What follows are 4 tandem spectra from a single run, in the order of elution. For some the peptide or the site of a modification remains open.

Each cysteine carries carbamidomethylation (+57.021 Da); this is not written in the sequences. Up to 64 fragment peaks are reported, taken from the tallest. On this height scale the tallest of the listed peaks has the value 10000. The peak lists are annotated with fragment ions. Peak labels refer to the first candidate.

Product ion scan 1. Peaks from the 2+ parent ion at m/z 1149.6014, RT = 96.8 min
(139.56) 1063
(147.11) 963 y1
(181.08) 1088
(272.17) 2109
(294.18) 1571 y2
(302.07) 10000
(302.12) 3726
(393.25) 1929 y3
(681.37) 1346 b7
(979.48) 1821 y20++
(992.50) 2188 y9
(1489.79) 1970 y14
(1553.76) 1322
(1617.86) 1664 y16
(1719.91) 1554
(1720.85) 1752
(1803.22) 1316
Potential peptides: {"VLQGPGEGAGIVDIGDEQAVVFK": 0.90}
Elemental formula: C102H164N26O34
Share of listed intensity explained: 36%
Bonds covered: 7 of 22
Measured neutral mass: 2297.188 Da

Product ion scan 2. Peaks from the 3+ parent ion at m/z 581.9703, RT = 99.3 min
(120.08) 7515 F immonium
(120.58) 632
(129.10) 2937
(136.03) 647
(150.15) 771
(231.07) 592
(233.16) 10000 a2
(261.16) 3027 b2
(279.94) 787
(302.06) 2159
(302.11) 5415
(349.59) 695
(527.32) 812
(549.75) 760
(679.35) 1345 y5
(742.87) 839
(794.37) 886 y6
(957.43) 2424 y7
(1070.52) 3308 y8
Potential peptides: {"FIVADKLYDEFVER": 0.90}
Elemental formula: C82H122N18O24
Share of listed intensity explained: 63%
Bonds covered: 5 of 13
Measured neutral mass: 1742.889 Da

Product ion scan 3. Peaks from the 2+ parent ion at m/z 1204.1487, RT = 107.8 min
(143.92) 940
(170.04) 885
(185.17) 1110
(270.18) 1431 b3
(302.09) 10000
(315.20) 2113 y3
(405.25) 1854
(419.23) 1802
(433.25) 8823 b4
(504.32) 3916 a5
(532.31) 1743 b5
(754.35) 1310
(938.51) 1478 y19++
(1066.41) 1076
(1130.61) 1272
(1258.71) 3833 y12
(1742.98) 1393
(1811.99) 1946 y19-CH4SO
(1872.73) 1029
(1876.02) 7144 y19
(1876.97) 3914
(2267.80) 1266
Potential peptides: {"VGIYVPGGTAAYPSTILM(ox)TALPAK": 0.60}
Measured neutral mass: 2406.283 Da

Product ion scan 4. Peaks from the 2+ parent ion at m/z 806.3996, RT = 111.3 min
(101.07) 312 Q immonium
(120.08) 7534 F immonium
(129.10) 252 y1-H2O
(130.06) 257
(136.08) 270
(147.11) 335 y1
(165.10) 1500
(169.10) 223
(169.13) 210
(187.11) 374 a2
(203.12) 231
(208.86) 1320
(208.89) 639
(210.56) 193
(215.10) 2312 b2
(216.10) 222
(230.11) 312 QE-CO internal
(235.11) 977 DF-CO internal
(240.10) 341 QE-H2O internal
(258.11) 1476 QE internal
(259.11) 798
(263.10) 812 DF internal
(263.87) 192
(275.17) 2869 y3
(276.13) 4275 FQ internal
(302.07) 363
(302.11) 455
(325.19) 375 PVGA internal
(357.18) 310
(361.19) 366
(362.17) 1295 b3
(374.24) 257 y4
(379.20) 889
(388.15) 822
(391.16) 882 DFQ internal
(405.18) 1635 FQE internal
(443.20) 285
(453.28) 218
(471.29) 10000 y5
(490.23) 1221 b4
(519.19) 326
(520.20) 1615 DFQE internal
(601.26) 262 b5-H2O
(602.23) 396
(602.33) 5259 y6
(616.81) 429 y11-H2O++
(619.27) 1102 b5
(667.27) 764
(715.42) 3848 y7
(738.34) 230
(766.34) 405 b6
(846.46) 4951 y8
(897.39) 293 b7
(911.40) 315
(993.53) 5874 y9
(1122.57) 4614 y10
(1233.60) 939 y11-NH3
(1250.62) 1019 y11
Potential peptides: {"VDFQEFMIMPVGAK": 0.99}
Elemental formula: C74H114N16O20S2
Share of listed intensity explained: 85%
Bonds covered: 11 of 13
Measured neutral mass: 1610.785 Da

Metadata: Experimental condition: organism: Liquorilactobacillus hordei; strain: TMW 1.1822; material: whole culture cells; treatment: none (single culture); time: 10 hour; medium: water kefir medium. Proteins were proteolysed with trypsin. Instrument: Q Exactive HF (fragmentation by HCD).